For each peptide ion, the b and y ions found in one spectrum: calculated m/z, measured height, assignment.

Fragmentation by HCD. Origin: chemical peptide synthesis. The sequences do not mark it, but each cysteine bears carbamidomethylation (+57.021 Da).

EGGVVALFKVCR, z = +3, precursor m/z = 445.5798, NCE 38
* 175.119   17 y_1
* 187.071   2 b_2
* 244.093   1 b_3
* 281.660   14 y_4(2+)
* 335.150   15 y_2
* 355.194   34 y_5(2+)
* 411.736   22 y_6(2+)
* 434.218   66 y_3
* 447.255   35 y_7(2+)
* 496.789   14 y_8(2+)
* 562.313   77 y_4
* 709.381   100 y_5
* 822.465   31 y_6
* 893.503   25 y_7
* 992.571   6 y_8

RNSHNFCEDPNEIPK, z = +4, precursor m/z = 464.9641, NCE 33
* 147.113   24 y_1
* 244.166   100 y_2
* 248.125   8 b_4(2+)
* 271.151   2 b_2
* 305.146   80 b_5(2+)
* 349.198   27 y_6(2+)
* 357.250   12 y_3
* 358.183   6 b_3
* 378.680   58 b_6(2+)
* 458.696   45 b_7(2+)
* 486.292   12 y_4
* 495.242   31 b_4
* 523.217   29 b_8(2+)
* 580.731   76 b_9(2+)
* 600.335   15 y_5
* 609.285   24 b_5
* 629.257   3 b_10(2+)
* 686.278   4 b_11(2+)
* 697.388   19 y_6
* 750.800   3 b_12(2+)
* 756.354   20 b_6
* 1160.454   5 b_9

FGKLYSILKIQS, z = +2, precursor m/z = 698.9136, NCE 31
* 205.097   7 b_2
* 234.108   39 y_2
* 333.192   51 b_3
* 347.193   9 y_3
* 446.276   100 b_4
* 475.287   47 y_4
* 582.363   23 b_10(2+)
* 588.372   30 y_5
* 596.869   19 y_10(2+)
* 609.340   28 b_5
* 625.379   11 y_11(2+)
* 646.392   24 b_11(2+)
* 696.372   11 b_6
* 701.456   15 y_6
* 788.488   31 y_7
* 809.456   31 b_7
* 922.540   33 b_8
* 951.551   44 y_8
* 1050.635   15 b_9
* 1064.635   23 y_9
* 1163.719   18 b_10

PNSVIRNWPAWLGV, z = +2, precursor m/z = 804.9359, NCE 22
* 212.103   3 b_2
* 288.192   13 y_3
* 398.203   3 b_4
* 474.271   10 y_4
* 511.287   6 b_5
* 568.304   16 b_10(2+)
* 642.361   32 y_6
* 661.344   81 b_11(2+)
* 717.886   100 b_12(2+)
* 746.396   35 b_13(2+)
* 967.511   39 b_8
* 1098.584   3 y_9
* 1135.601   19 b_10
* 1211.668   3 y_10
* 1321.680   10 b_11

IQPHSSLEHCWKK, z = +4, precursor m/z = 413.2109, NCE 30
* 147.113   100 y_1
* 238.634   6 b_4(2+)
* 242.150   40 b_2
* 275.208   28 y_2
* 379.692   37 y_5(2+)
* 382.208   7 b_7(2+)
* 437.880   87 y_10(3+)
* 444.213   6 y_6(2+)
* 459.212   6 b_11(3+)
* 461.287   26 y_3
* 470.231   78 y_11(3+)
* 476.262   6 b_4
* 500.755   15 y_7(2+)
* 501.910   24 b_12(3+)
* 544.271   19 y_8(2+)
* 587.787   87 y_9(2+)
* 621.318   60 y_4
* 656.317   71 y_10(2+)
* 758.377   37 y_5
* 887.419   16 y_6
* 1000.503   6 y_7
* 1087.535   10 y_8
* 1174.567   7 y_9

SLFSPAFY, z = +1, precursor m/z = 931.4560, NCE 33
* 182.081   8 y_1
* 201.123   31 b_2
* 329.150   87 y_2
* 348.192   28 b_3
* 400.187   9 y_3
* 435.224   15 b_4
* 497.239   100 y_4
* 532.277   6 b_5
* 584.271   17 y_5
* 603.314   11 b_6
* 750.382   4 b_7

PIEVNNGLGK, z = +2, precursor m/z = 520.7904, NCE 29
* 147.113   8 y_1
* 204.134   13 y_2
* 211.144   34 b_2
* 317.218   2 y_3
* 340.187   17 b_3
* 374.240   4 y_4
* 439.255   3 b_4
* 472.264   1 y_9(2+)
* 488.283   5 y_5
* 602.326   16 y_6
* 701.394   24 y_7
* 724.362   1 b_7
* 830.437   100 y_8
* 943.521   30 y_9

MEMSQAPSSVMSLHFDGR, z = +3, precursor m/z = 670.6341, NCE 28
* 175.119   3 y_1
* 232.140   17 y_2
* 261.090   58 b_2
* 392.131   9 b_3
* 479.163   4 b_4
* 481.729   1 y_8(2+)
* 494.236   9 y_4
* 574.779   7 y_10(2+)
* 618.296   6 y_11(2+)
* 631.295   16 y_5
* 666.822   100 y_12(2+)
* 678.259   6 b_6
* 702.340   41 y_13(2+)
* 744.379   6 y_6
* 809.886   25 y_15(2+)
* 831.411   14 y_7
* 875.406   16 y_16(2+)
* 939.927   3 y_17(2+)
* 962.451   20 y_8
* 1061.520   7 y_9
* 1148.552   4 y_10
* 1235.584   6 y_11
* 1332.636   22 y_12
* 1403.674   3 y_13

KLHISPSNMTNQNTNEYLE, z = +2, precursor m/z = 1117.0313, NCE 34
* 148.060   20 y_1
* 242.186   19 b_2
* 261.145   48 y_2
* 379.245   65 b_3
* 424.208   10 y_3
* 492.329   100 b_4
* 555.292   12 b_10(2+)
* 579.361   85 b_5
* 612.314   17 b_11(2+)
* 676.343   22 b_12(2+)
* 733.364   21 b_13(2+)
* 763.446   15 b_7
* 783.888   20 b_14(2+)
* 840.910   12 b_15(2+)
* 877.489   31 b_8
* 905.431   52 b_16(2+)
* 986.963   15 b_17(2+)
* 1008.530   41 b_9
* 1109.577   35 b_10
* 1223.620   19 b_11
* 1351.679   27 b_12
* 1465.722   9 b_13

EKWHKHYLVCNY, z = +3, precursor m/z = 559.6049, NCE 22
* 182.081   41 y_1
* 296.124   12 y_2
* 444.224   1 b_3
* 456.155   7 y_3
* 505.254   2 b_7(2+)
* 561.796   7 b_8(2+)
* 581.283   2 b_4
* 611.330   30 b_9(2+)
* 691.345   41 b_10(2+)
* 710.335   4 y_10(2+)
* 748.367   100 b_11(2+)

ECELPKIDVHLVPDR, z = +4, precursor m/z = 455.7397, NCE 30
* 175.119   37 y_1
* 194.103   5 y_3(2+)
* 290.081   12 b_2
* 290.146   2 y_2
* 368.709   33 y_6(2+)
* 387.199   100 y_3
* 397.900   5 y_10(3+)
* 407.869   1 b_10(3+)
* 418.243   58 y_7(2+)
* 419.123   1 b_3
* 430.251   96 y_11(3+)
* 467.945   19 y_12(3+)
* 475.756   11 y_8(2+)
* 486.267   59 y_4
* 510.959   13 y_13(3+)
* 532.207   2 b_4
* 532.298   36 y_9(2+)
* 564.303   15 y_14(3+)
* 596.346   30 y_10(2+)
* 599.351   66 y_5
* 611.300   3 b_10(2+)
* 644.872   50 y_11(2+)
* 701.414   4 y_12(2+)
* 736.410   11 y_6
* 835.478   3 y_7
* 950.505   6 y_8
* 1063.589   4 y_9